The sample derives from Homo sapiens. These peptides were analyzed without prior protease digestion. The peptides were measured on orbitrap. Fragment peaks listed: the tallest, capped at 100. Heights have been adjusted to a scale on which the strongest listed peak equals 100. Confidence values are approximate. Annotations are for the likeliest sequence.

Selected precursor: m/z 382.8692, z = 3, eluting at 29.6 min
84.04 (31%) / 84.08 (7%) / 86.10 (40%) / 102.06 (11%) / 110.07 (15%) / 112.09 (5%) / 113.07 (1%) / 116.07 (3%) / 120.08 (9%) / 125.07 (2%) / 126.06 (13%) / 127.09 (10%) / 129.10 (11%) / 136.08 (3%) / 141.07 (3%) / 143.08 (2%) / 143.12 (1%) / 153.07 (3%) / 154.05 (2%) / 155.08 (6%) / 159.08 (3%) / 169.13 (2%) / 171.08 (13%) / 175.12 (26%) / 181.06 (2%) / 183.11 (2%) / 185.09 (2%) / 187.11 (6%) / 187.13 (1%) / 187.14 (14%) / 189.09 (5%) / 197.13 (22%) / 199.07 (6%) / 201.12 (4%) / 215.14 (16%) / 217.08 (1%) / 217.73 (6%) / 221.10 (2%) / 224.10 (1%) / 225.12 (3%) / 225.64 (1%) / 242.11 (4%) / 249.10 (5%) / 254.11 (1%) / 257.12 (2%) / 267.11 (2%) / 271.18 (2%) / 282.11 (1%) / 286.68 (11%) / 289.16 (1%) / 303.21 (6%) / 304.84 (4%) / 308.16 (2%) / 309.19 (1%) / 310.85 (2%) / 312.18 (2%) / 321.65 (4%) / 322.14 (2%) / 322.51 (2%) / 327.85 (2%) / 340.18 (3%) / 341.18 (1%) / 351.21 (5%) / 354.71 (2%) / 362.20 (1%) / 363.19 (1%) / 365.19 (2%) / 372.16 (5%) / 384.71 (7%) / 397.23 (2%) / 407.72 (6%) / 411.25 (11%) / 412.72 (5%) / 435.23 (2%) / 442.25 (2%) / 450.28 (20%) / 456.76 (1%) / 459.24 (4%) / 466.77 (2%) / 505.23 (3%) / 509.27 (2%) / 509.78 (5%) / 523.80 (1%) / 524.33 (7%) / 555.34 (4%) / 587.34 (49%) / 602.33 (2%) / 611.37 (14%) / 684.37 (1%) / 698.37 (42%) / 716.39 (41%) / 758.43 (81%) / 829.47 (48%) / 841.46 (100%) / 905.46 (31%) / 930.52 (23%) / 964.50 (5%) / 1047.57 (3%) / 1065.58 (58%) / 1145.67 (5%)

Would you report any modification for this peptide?
No, none.

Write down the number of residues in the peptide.
It has 9 residues.

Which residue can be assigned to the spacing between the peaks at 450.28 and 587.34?
A difference of 137.06 is observed; it matches histidine (H), residue mass 137.06.

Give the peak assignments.
y1 = 175.12, y2 = 303.21, y3 = 450.28, y3^2 = 225.64, y4 = 587.34, y5 = 716.39, y6 = 829.47, y7 = 930.52, y8^2 = 509.27, b2 = 217.08, y5-H2O = 698.37, y7-H2O^2 = 456.76, b2-H2O = 199.07, a1 = 102.06, a2 = 189.09, Imm-E-H2O = 84.04, Imm-K-NH3 = 84.08, Imm-L/I = 86.10, Imm-H = 110.07, Imm-R-NH3 = 112.09, Imm-F = 120.08

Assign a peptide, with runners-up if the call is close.
ESTLEHFKR, 99%

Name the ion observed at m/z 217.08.
The signal at m/z 217.08 corresponds to b2, namely the first 2 residues (ES), charge 1+.

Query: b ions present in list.
b2.

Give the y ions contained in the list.
y1, y2, y3, y4, y5, y6, y7 and y8.

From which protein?
Coiled-coil domain-containing protein 32 (CCDC32, Q9BV29), residues 133 to 141.